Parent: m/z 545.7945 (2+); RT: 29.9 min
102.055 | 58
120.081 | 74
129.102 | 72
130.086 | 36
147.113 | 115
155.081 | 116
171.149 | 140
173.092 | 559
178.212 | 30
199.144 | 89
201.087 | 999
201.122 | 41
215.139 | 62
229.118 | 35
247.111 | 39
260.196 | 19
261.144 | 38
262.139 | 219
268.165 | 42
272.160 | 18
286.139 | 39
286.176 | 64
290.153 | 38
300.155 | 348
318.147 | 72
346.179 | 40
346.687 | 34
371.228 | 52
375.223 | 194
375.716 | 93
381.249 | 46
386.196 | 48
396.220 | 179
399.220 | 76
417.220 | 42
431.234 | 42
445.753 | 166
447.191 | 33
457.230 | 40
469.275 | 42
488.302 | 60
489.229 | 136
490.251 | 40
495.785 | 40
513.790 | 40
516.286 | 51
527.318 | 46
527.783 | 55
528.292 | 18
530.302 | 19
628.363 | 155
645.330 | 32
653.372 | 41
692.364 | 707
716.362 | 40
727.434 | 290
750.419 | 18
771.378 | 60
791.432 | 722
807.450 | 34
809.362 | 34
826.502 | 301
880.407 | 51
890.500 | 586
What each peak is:
147.113 y1
262.139 y2
375.223 y3
692.364 y6
346.687 y6++
791.432 y7
396.220 y7++
890.500 y8
445.753 y8++
201.087 b2
300.155 b3
399.220 b4
716.362 b7
129.102 y1-H2O
130.086 y1-NH3
527.318 y5-H2O
628.363 y6-CH4SO
727.434 y7-CH4SO
826.502 y8-CH4SO
173.092 a2
272.160 a3
371.228 a4
513.790 p-CH4SO++
171.149 int. VV-CO
199.144 int. VV
201.122 int. EV-CO
229.118 int. EV
247.111 int. VM[Oxidation]
318.147 int. M[Oxidation]GI
346.179 int. VVM[Oxidation]
417.220 int. VM[Oxidation]GI
431.234 int. M[Oxidation]GII
102.055 E immonium
Likeliest peptide: AEVVM[Oxidation]GIIDK
Estimated probability: 99%
PTMs: oxidation on M5
Molecular formula: C47H83N11O16S
Error: +0.4 ppm
Intensity explained: 81%
Backbone bonds with an ion: 6 of 9
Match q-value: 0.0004
Termini: one end was not made by the enzyme

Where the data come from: Sample details: run type: standard; material: synthetic tryptic peptide pool. Run on Orbitrap Fusion ETD, fragmented with HCD. The sample consists of synthetic peptides.